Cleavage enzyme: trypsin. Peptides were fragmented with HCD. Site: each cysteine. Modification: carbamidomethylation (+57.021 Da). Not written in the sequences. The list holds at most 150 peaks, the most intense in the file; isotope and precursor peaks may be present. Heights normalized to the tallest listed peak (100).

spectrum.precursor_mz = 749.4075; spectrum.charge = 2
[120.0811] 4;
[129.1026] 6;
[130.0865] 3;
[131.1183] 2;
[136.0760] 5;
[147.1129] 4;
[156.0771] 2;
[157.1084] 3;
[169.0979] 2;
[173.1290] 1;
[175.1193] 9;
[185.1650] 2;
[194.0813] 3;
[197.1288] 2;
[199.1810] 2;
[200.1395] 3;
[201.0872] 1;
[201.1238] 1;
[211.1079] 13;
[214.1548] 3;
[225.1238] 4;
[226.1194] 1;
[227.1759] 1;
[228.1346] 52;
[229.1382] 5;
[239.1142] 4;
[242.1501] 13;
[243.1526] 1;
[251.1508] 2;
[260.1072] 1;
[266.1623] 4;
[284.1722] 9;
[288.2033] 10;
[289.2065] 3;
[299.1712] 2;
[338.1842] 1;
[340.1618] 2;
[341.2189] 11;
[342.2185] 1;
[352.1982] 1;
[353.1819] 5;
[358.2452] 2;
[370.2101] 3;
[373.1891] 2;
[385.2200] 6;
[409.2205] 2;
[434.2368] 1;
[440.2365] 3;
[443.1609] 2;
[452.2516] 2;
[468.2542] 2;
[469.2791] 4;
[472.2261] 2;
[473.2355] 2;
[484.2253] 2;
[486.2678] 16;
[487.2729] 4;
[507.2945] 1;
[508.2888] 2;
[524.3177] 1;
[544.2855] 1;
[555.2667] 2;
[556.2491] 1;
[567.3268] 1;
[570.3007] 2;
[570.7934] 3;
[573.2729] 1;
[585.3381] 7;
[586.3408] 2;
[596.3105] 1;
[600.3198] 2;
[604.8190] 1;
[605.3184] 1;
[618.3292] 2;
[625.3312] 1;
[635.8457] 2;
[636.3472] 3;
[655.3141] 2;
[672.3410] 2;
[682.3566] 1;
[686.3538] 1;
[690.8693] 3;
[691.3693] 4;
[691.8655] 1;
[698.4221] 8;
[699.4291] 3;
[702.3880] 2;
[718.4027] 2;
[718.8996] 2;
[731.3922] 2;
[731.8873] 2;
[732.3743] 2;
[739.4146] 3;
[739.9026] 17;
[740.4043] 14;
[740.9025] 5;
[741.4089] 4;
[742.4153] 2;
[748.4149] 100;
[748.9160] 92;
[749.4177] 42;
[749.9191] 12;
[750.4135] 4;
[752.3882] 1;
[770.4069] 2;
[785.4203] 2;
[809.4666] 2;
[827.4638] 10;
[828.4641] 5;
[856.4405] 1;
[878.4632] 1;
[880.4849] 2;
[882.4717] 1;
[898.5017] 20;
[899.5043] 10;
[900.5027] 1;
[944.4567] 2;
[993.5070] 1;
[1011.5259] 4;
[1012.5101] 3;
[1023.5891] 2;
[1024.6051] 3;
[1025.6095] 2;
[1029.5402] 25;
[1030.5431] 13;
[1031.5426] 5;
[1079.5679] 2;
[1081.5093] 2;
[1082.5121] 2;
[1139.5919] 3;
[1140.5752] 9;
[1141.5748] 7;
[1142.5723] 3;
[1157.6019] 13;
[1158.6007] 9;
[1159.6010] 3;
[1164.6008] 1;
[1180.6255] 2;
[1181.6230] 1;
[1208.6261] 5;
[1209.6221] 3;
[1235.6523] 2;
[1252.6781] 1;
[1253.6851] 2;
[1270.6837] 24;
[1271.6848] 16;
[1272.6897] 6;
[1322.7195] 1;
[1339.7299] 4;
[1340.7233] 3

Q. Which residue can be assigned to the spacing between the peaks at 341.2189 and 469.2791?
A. The observed gap, 128.0602, agrees with the residue mass of glutamine (Q), 128.0586.

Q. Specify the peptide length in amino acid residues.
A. The peptide has 13 residues.

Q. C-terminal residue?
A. Lysine, i.e. K.

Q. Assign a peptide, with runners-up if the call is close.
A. VQLQMAELVTTHK (prob. 99%)

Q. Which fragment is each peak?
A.
m/z 129.1026: y1-H2O
m/z 130.0865: y1-NH3
m/z 147.1129: y1
m/z 173.1290: int(VT-CO)
m/z 200.1395: a2
m/z 201.0872: int(AE)
m/z 201.1238: int(VT)
m/z 211.1079: b2-NH3
m/z 214.1548: int(QL-CO)
m/z 228.1346: b2
m/z 229.1382: b2 isotope
m/z 239.1142: int(TH)
m/z 242.1501: int(QL)
m/z 243.1526: int(QL) isotope
m/z 260.1072: int(QM)
m/z 266.1623: y2-H2O
m/z 284.1722: y2
m/z 340.1618: int(TTH)
m/z 341.2189: b3
m/z 370.2101: int(QLQ)
m/z 373.1891: int(LQM)
m/z 385.2200: y3
m/z 452.2516: b4-NH3
m/z 468.2542: y4-H2O
m/z 469.2791: b4
m/z 486.2678: y4
m/z 487.2729: y4 isotope
m/z 567.3268: y5-H2O
m/z 570.3007: y10-H2O^2+
m/z 570.7934: y10-NH3^2+
m/z 585.3381: y5
m/z 586.3408: y5 isotope
m/z 600.3198: b5
m/z 635.8457: y11^2+
m/z 636.3472: y11^2+ isotope
m/z 690.8693: y12-H2O^2+
m/z 691.3693: y12-H2O^2+ isotope
m/z 691.8655: y12-H2O^2+ 2nd isotope
m/z 698.4221: y6
m/z 699.4291: y6 isotope
m/z 827.4638: y7
m/z 828.4641: y7 isotope
m/z 880.4849: y8-H2O
m/z 898.5017: y8
m/z 899.5043: y8 isotope
m/z 900.5027: y8 2nd isotope
m/z 1011.5259: y9-H2O
m/z 1012.5101: y9-NH3
m/z 1029.5402: y9
m/z 1030.5431: y9 isotope
m/z 1031.5426: y9 2nd isotope
m/z 1139.5919: y10-H2O
m/z 1140.5752: y10-NH3
m/z 1141.5748: y10-NH3 isotope
m/z 1142.5723: y10-NH3 2nd isotope
m/z 1157.6019: y10
m/z 1158.6007: y10 isotope
m/z 1159.6010: y10 2nd isotope
m/z 1252.6781: y11-H2O
m/z 1253.6851: y11-H2O isotope
m/z 1270.6837: y11
m/z 1271.6848: y11 isotope
m/z 1272.6897: y11 2nd isotope

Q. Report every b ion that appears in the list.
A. b2, b3, b4 and b5.